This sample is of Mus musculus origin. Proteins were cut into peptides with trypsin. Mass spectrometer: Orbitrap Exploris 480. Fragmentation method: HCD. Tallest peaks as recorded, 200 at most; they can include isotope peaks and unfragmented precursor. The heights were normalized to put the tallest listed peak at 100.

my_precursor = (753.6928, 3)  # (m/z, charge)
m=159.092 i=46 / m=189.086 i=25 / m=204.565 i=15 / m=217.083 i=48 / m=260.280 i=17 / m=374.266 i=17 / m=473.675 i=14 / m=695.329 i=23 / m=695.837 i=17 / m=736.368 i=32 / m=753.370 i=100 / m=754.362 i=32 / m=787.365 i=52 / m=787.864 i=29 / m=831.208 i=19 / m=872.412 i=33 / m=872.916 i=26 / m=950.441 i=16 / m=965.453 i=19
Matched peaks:
* 736.368 = y6
* 695.329 = y13^2
* 787.365 = y15^2 +PS
* 872.412 = y17^2 +GL
* 965.453 = y18^2 +W
* 217.083 = b2 +SE
* 189.086 = a2
* 159.092 = W immonium
* 695.837 = y13^2 isotope
* 787.864 = y15^2 isotope
* 872.916 = y17^2 isotope
Putative IDs: {"SELWGLPSHSESAAASSTWQK": "90%"}
Molecular formula: C99H147N27O34
Calculated monoisotopic mass: 2258.0604 Da
Intensity explained: 60%
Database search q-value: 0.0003